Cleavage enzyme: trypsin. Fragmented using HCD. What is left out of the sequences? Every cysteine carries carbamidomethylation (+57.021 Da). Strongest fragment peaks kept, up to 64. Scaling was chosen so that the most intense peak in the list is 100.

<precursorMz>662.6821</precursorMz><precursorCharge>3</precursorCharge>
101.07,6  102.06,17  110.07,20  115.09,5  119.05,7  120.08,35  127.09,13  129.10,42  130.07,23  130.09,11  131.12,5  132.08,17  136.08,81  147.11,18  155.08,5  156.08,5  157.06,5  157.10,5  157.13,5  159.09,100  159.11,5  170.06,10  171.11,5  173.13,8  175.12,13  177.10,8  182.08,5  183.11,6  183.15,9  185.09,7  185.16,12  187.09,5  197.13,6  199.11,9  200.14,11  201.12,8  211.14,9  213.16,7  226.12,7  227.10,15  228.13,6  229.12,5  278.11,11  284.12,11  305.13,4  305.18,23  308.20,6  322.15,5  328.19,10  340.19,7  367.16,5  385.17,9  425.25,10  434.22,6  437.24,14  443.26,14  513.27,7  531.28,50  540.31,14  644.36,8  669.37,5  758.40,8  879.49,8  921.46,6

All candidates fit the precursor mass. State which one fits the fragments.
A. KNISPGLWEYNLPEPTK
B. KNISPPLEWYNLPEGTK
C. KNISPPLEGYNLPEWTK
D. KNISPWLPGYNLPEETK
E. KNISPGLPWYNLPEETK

The answer is B.

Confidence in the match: 99%
Peak labels: y1 147.11, y3 305.18, y4 434.22, y5 531.28, y6 644.36, y7 758.40, y8 921.46, b4 443.26, b5 540.31, b8 879.49, y1-H2O 129.10, y1-NH3 130.09, y5-H2O 513.27, b2-NH3 226.12, b4-H2O 425.25, int SP-CO 157.10, int IS-CO 173.13, int IS-H2O 183.11, int PL-CO 183.15, int SP 185.09, int PE-CO 199.11, int NI-CO 200.14, int IS 201.12, int PL 211.14, int PE 227.10, int NI 228.13, int YN 278.11, int PEG 284.12, int PPL 308.20, int PLE 340.19, int PEGT 385.17, int PPLE 437.24, immonium E 102.06, immonium Y 136.08, immonium W 159.09